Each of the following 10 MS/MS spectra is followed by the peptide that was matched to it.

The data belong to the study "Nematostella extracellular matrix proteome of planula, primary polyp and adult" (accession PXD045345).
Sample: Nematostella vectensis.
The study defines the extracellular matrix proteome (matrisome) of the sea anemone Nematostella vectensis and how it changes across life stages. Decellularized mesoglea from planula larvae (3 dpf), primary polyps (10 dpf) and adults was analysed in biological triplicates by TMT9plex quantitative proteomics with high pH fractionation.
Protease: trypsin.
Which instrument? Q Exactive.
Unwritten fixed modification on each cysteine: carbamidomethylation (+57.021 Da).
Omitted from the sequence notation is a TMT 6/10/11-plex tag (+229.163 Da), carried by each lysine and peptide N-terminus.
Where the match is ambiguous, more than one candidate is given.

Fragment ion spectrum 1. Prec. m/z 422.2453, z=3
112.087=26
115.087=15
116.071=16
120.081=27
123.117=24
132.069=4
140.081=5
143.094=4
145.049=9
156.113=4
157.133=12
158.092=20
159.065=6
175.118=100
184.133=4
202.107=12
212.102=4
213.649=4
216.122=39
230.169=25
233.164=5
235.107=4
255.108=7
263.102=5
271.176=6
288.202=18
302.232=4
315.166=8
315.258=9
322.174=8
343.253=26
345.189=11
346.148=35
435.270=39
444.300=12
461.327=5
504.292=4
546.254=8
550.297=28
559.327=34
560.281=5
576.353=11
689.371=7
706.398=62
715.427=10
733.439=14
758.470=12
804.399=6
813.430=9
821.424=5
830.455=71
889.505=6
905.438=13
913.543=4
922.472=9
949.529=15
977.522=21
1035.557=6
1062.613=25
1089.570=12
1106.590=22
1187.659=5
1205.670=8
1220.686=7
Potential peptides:
1. LTDRDFLR: 0.99
Mods: only the fixed ones
Protein's organism: Nematostella vectensis
Neutral mass: 1263.714 Da
Annotation:
mz,ion
112.087,immonium R-NH3
120.081,immonium F
158.092,y1-NH3+
175.118,y1+
230.169,intact tag
235.107,int. DF-CO
263.102,int. DF
271.176,y2-NH3+
288.202,y2+
315.258,a1+
343.253,b1+
345.189,y5-NH3++
435.270,y3+
444.300,b2+
550.297,y4+
559.327,b3+
689.371,y5-NH3+
706.398,y5+
715.427,b4+
804.399,y6-NH3+
813.430,b5-NH3+
821.424,y6+
830.455,b5+
905.438,y7-NH3+
922.472,y7+
949.529,a6+
977.522,b6+

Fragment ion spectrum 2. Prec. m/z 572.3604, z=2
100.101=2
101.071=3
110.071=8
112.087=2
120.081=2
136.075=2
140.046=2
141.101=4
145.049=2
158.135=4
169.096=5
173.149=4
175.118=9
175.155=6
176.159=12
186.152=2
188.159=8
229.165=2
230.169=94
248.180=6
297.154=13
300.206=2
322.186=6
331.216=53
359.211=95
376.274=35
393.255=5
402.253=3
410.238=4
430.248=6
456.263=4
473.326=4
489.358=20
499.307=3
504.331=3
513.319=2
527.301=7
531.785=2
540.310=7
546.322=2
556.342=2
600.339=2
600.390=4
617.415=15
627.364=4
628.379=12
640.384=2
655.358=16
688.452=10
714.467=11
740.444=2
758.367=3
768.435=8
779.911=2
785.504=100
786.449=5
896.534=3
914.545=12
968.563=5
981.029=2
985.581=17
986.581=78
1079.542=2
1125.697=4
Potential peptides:
1. EPALAGK: 0.90
Mods: only the fixed ones
Protein's organism: Nematostella vectensis
Neutral mass: 1142.706 Da
Annotation:
mz,ion
141.101,int. PA-CO
169.096,int. PA
230.169,intact tag
331.216,a1+
359.211,b1+
376.274,y1+
393.255,y6++
410.238,int. PALAG
456.263,b2+
499.307,a3+
504.331,y3+
527.301,b3+
600.390,y4-NH3+
617.415,y4+
640.384,b4+
688.452,y5+
740.444,a6+
768.435,b6+
785.504,y6+

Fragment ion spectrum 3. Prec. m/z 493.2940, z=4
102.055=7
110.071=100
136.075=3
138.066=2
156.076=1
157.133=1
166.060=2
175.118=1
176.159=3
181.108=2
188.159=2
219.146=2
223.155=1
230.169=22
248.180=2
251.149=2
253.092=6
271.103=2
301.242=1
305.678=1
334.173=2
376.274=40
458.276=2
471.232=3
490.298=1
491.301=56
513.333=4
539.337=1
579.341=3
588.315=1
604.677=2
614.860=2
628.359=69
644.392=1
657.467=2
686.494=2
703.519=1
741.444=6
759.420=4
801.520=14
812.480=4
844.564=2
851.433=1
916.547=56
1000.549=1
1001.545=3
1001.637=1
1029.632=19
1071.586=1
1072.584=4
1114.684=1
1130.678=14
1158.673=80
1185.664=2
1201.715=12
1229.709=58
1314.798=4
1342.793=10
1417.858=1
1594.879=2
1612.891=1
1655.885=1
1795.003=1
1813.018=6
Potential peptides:
1. VKDDIEALHDK: 0.99
Mods: only the fixed ones
Protein's organism: Nematostella vectensis
Neutral mass: 1969.147 Da
Annotation:
mz,ion
102.055,immonium E
110.071,immonium H
223.155,int. LH-CO
230.169,intact tag
251.149,int. LH
253.092,int. HD
301.242,a1+
305.678,y3-H2O++
376.274,y1+
491.301,y2+
588.315,int. KDD
628.359,y3+
686.494,b2+
741.444,y4+
801.520,b3+
812.480,y5+
916.547,b4+
1001.637,a5+
1029.632,b5+
1130.678,a6+
1158.673,b6+
1201.715,a7+
1229.709,b7+
1314.798,a8+
1342.793,b8+
1594.879,b10+

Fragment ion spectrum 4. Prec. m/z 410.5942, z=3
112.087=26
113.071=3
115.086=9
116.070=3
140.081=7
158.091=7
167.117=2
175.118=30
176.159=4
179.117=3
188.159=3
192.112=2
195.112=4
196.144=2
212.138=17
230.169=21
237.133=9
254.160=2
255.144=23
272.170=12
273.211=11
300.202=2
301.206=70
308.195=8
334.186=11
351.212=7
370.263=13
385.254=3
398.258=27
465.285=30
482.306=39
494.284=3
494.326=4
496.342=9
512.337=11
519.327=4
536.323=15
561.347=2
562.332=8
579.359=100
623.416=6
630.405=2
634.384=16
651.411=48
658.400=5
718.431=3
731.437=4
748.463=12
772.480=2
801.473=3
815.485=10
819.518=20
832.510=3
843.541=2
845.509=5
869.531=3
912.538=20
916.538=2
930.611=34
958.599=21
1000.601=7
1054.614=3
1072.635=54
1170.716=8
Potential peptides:
1. APPRPPLPR: 0.99
Mods: only the fixed ones
Protein's organism: Nematostella vectensis
Neutral mass: 1228.761 Da
Annotation:
mz,ion
112.087,immonium R-NH3
158.091,y1-NH3+
167.117,int. PP-CO
175.118,y1+
195.112,int. PP
230.169,intact tag
254.160,y2-H2O+
255.144,y2-NH3+
272.170,y2+
273.211,a1+
301.206,b1+
308.195,int. PPL
351.212,int. PPR
370.263,a2+
385.254,y3+
398.258,b2+
465.285,y8++
482.306,y4+
519.327,b8-H2O++
561.347,int. PRPPL
562.332,y5-NH3+
579.359,y5+
623.416,a4+
634.384,b4-NH3+
651.411,b4+
658.400,int. PPRPPL
718.431,y6-NH3+
731.437,b5-NH3+
748.463,b5+
815.485,y7-NH3+
832.510,y7+
845.509,b6+
912.538,y8-NH3+
958.599,b7+

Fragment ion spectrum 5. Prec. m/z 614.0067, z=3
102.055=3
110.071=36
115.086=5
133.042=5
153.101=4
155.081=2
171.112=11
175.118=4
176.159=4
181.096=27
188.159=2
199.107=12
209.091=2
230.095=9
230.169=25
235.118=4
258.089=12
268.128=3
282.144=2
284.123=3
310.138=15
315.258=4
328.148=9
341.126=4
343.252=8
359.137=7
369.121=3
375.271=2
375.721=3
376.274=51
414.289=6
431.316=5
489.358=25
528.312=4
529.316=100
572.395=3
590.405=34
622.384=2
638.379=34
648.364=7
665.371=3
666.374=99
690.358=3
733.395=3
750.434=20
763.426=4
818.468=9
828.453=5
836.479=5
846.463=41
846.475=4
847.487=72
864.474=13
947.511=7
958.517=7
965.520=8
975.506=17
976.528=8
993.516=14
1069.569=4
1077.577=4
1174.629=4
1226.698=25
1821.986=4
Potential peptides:
1. LADHPTEPCTIK: 0.99
Mods: only the fixed ones
Protein's organism: Nematostella vectensis
Neutral mass: 1838.998 Da
Annotation:
mz,ion
102.055,immonium E
110.071,immonium H
133.042,immonium C(cam)
171.112,int. PT-CO
181.096,int. PT-H2O
199.107,int. PT
230.095,int. PC-CO
230.169,intact tag
235.118,int. HP
258.089,int. PC
310.138,int. PTE-H2O
315.258,a1+
328.148,int. PTE
341.126,int. PCT-H2O
343.252,b1+
359.137,int. PCT
375.721,y4++
376.274,y1+
414.289,b2+
489.358,y2+
529.316,b3+
572.395,y3-H2O+
590.405,y3+
638.379,a4+
648.364,b4-H2O+
666.374,b4+
750.434,y4+
763.426,b5+
836.479,a6+
846.463,b6-H2O+
847.487,y5+
864.474,b6+
958.517,y6-H2O+
965.520,a7+
975.506,b7-H2O+
976.528,y6+
993.516,b7+
1077.577,y7+
1174.629,y8+

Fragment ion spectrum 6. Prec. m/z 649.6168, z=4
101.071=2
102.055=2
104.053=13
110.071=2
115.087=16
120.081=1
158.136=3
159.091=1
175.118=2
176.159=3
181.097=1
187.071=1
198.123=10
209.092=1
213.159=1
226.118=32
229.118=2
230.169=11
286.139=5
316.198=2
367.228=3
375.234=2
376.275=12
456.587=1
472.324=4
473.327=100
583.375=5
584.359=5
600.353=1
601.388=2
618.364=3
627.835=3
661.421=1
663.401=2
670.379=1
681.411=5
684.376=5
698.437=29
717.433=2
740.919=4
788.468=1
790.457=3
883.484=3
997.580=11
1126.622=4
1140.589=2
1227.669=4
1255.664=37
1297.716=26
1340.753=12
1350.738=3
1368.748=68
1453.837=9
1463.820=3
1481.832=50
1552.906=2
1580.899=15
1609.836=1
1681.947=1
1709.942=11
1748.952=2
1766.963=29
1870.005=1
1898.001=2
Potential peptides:
1. HTGKDEELIVEGMPQPK: 0.99
Mods: only the fixed ones
Protein's organism: Nematostella vectensis
Neutral mass: 2594.438 Da
Annotation:
mz,ion
101.071,immonium Q
102.055,immonium E
104.053,immonium M
110.071,immonium H
187.071,int. EG
198.123,int. PQ-CO
213.159,int. IV
226.118,int. PQ
229.118,int. VE
230.169,intact tag
286.139,int. VEG
367.228,b1+
376.275,y1+
473.327,y2+
583.375,y3-H2O+
584.359,y3-NH3+
601.388,y3+
681.411,y4-NH3+
698.437,y4+
997.580,b5+
1126.622,b6+
1227.669,a7+
1255.664,b7+
1340.753,a8+
1350.738,b8-H2O+
1368.748,b8+
1453.837,a9+
1463.820,b9-H2O+
1481.832,b9+
1552.906,a10+
1580.899,b10+
1681.947,a11+
1709.942,b11+
1748.952,b12-H2O+
1766.963,b12+
1870.005,a13+
1898.001,b13+

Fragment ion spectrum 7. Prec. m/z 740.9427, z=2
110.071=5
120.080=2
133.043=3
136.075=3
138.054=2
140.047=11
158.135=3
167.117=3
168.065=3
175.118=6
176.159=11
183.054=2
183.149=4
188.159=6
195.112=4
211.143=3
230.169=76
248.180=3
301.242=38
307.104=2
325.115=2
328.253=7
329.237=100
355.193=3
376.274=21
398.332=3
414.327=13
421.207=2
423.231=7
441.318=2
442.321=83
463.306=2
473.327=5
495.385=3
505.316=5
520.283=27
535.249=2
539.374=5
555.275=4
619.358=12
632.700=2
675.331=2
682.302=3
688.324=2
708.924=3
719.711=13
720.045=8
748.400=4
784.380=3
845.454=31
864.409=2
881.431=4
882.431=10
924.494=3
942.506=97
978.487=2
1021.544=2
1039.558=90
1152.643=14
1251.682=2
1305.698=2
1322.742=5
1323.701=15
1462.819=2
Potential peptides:
1. VLPPPENEK: 0.99
Mods: only the fixed ones
Protein's organism: Nematostella vectensis
Neutral mass: 1479.871 Da
Annotation:
mz,ion
167.117,int. PP-CO
183.149,int. LP-CO
195.112,int. PP
211.143,int. LP
230.169,intact tag
301.242,a1+
329.237,b1+
376.274,y1+
414.327,a2+
421.207,int. PPPE
423.231,y5++
442.321,b2+
505.316,y2+
520.283,y7++
535.249,int. PPPEN
539.374,b3+
619.358,y3+
748.400,y4+
845.454,y5+
924.494,y6-H2O+
942.506,y6+
1021.544,y7-H2O+
1039.558,y7+
1152.643,y8+

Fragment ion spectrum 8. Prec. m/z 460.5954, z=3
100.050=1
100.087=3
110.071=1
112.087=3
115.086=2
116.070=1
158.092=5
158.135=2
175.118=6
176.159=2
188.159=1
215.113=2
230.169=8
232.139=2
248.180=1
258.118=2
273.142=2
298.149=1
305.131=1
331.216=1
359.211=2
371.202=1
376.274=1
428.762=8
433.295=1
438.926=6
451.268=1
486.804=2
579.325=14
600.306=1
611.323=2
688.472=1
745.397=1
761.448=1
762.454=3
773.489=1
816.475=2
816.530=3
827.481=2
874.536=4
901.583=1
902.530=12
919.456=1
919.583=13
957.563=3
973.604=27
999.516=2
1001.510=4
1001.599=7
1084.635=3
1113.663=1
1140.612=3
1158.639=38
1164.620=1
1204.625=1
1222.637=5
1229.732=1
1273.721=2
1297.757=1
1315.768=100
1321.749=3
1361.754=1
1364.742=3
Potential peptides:
1. EKGEVM(ox)GR: 0.90
Mods: oxidation on M6
Protein's organism: Nematostella vectensis
Neutral mass: 1378.764 Da
Annotation:
mz,ion
112.087,immonium R-NH3
158.092,y1-NH3+
175.118,y1+
215.113,y2-NH3+
230.169,intact tag
232.139,y2+
331.216,a1+
359.211,b1+
600.306,y6-CH4SO+
688.472,a2+
773.489,b3+
874.536,a4+
902.530,b4+
957.563,y7-CH4SO+
973.604,a5+
1001.599,b5+
1084.635,b6-CH4SO+

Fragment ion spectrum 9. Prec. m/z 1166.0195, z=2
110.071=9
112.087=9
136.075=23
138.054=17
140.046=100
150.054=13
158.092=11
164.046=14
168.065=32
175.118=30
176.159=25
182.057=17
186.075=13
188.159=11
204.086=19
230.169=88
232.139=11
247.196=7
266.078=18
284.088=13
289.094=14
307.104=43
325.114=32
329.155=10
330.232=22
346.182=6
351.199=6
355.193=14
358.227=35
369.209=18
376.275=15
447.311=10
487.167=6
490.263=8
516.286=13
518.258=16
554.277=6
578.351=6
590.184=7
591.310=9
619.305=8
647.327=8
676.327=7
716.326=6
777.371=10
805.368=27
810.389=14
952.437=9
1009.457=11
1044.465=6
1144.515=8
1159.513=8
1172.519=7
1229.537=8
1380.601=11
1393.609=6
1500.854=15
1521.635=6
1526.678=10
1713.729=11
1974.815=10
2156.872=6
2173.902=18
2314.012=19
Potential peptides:
1. QCTGEFGYGYEYMGLNGR: 0.99
Mods: only the fixed ones
Protein's organism: Nematostella vectensis
Neutral mass: 2330.024 Da
Annotation:
mz,ion
112.087,immonium R-NH3
136.075,immonium Y
158.092,y1-NH3+
175.118,y1+
230.169,intact tag
232.139,y2+
329.155,y3-NH3+
330.232,a1+
346.182,y3+
358.227,b1+
490.263,a2+
516.286,y5+
518.258,b2+
591.310,a3+
619.305,b3+
647.327,y6+
676.327,b4+
777.371,a5+
805.368,b5+
810.389,y7+
952.437,b6+
1009.457,b7+
1159.513,y10+
1172.519,b8+
1229.537,b9+
1521.635,b11+
1526.678,y13+

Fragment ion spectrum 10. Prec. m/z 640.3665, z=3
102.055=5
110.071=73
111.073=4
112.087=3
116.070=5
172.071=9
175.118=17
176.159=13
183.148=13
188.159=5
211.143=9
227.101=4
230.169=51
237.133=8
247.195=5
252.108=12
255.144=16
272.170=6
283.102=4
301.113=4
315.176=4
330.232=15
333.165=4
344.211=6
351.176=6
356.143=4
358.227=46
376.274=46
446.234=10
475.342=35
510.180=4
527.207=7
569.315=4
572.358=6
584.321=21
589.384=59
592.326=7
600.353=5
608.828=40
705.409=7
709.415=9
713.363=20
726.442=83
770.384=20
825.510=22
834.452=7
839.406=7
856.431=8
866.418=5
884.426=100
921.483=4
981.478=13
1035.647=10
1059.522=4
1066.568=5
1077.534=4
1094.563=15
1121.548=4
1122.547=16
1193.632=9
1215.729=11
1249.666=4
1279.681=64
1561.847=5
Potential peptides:
1. QPEEGNPLVHNVK: 0.90
Mods: only the fixed ones
Protein's organism: Nematostella vectensis
Neutral mass: 1918.078 Da
Annotation:
mz,ion
102.055,immonium E
110.071,immonium H
111.073,immonium H iso1
172.071,int. GN
183.148,int. PL-CO
211.143,int. PL
227.101,int. PE
230.169,intact tag
237.133,int. VH
252.108,int. HN
283.102,int. EGN-H2O
301.113,int. EGN
330.232,a1+
351.176,int. VHN
356.143,int. PEE
358.227,b1+
376.274,y1+
475.342,y2+
527.207,int. PEEGN
572.358,y3-NH3+
584.321,b3+
589.384,y3+
709.415,y4-NH3+
713.363,b4+
726.442,y4+
770.384,b5+
825.510,y5+
856.431,a6+
866.418,b6-H2O+
884.426,b6+
981.478,b7+
1035.647,y7+
1066.568,a8+
1077.534,b8-NH3+
1094.563,b8+
1193.632,b9+
1561.847,y12+